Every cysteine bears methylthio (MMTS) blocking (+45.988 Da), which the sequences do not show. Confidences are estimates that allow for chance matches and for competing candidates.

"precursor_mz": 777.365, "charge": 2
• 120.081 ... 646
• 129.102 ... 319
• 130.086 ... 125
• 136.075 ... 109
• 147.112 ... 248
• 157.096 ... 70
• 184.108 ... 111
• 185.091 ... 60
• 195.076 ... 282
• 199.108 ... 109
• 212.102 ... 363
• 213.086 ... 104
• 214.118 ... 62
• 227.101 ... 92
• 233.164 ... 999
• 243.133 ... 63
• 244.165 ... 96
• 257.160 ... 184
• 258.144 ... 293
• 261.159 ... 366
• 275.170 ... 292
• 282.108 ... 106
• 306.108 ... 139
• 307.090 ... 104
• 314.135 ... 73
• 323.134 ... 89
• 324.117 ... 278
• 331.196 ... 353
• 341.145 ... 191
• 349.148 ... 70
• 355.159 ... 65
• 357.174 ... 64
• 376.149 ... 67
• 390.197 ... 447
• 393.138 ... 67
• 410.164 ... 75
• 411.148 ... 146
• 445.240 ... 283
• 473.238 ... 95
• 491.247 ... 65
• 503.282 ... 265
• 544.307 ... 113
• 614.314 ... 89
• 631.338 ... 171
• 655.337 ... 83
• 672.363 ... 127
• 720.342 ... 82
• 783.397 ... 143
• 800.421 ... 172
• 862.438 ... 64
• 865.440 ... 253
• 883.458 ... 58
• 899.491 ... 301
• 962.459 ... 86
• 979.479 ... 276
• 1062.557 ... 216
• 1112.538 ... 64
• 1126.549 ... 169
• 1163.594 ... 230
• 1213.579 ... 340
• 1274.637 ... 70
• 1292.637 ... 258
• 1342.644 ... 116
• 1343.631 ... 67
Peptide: NPESFNSFQIDQK (near certain, 99%)
PTMs: none
Calculated mass: 1552.7158 Da
Share of listed intensity explained: 54%
From protein: Family of serine hydrolases 3 (FSH3, Q99369)
Position in protein: 83-95
Taxon: Saccharomyces cerevisiae
Precursor neutral mass: 1552.715 Da
Stretches of unproven order: S7-F8
Fragment assignments: y1+ (147.112) | y2+ (275.170) | y3+ (390.197) | y4+ (503.282) | y5+ (631.338) | y7+ (865.440) | y8+ (979.479) | y9+ (1126.549) | y10+ (1213.579) | y12++ (720.342) | b2+ (212.102) | b3+ (341.145) | y1-H2O+ (129.102) | y1-NH3+ (130.086) | y2-H2O+ (257.160) | y2-NH3+ (258.144) | y5-NH3+ (614.314) | y8-NH3+ (962.459) | b2-NH3+ (195.076) | b3-H2O+ (323.134) | b3-NH3+ (324.117) | b4-H2O+ (410.164) | b4-NH3+ (411.148) | a2+ (184.108) | internal PE-CO (199.108) | internal PE (227.101) | internal PES (314.135) | internal SFN (349.148) | internal QID (357.174) | F immonium (120.081)

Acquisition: Origin (species): Saccharomyces cerevisiae. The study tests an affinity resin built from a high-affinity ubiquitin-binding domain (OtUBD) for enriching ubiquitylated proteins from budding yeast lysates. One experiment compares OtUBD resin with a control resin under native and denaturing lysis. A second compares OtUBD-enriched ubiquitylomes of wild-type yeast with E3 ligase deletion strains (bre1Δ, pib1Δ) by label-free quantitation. Conditions of this sample: material: whole cell lysate, affinity pulldown eluate; medium: YPD; time: mid-exponential phase. Digestion: trypsin. The measurements were made on Q Exactive.